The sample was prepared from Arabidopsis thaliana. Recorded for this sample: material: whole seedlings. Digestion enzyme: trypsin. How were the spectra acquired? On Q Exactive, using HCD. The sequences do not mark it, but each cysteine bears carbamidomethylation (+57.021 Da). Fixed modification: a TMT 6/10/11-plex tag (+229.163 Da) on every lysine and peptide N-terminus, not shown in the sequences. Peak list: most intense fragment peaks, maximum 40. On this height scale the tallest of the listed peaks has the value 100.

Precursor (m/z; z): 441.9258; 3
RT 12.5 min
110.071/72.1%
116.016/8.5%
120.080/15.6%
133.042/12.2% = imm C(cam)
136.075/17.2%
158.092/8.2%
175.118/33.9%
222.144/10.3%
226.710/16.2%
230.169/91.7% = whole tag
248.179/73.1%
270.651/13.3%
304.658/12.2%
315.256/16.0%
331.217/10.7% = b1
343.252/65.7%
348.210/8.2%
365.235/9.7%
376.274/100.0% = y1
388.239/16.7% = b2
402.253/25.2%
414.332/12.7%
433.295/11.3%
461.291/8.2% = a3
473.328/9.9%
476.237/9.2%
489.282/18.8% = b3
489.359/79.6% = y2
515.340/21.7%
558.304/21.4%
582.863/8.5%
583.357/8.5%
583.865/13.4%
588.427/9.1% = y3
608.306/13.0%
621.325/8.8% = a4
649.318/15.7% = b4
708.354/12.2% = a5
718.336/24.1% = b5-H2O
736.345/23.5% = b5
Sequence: TGTCSVIK (0.99)
Molecular formula: C51[13C]8H104N12[15N]2O17S
Calculated mass: 1322.7634 Da
Share of listed intensity explained: 45%
Bond coverage: 7 of 7
Neutral mass: 1322.756 Da
Residues the ladder does not order: none